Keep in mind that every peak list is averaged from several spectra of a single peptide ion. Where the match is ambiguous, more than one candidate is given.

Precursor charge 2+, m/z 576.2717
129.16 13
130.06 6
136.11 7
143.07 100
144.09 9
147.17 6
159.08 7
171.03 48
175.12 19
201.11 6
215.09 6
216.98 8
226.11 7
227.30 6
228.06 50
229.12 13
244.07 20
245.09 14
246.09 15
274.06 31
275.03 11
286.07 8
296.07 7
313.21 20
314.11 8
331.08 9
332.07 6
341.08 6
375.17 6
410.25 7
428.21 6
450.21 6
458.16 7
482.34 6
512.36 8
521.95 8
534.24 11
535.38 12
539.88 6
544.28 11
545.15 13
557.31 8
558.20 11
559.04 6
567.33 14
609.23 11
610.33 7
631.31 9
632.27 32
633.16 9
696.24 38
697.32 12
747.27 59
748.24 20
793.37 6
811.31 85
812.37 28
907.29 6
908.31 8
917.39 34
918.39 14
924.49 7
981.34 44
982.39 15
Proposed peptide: GLGLDSSM[+15.9949]EAR (prob. 99%)
Formula: C45H78N14O19S
Explained intensity: 51%
Cleavages seen: 8 of 10
Order taken from the database: G1-L2, S7-M8
Identified fragments: 143.07: a2; 171.03: b2; 175.12: y1; 228.06: b3; 246.09: y2; 313.21: a4; 341.08: b4; 375.17: y3; 428.21: a5; 567.33: precursor-H2O^2; 609.23: y5; 696.24: y6; 697.32: y6 iso1; 793.37: y7-H2O; 811.31: y7; 812.37: y7 iso1; 907.29: y8-NH3; 924.49: y8; 981.34: y9; 982.39: y9 iso1

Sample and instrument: The sample was obtained from Zea mays. Fragmentation technique: HCD. MS2 resolution: low (0.5 m/z tolerance).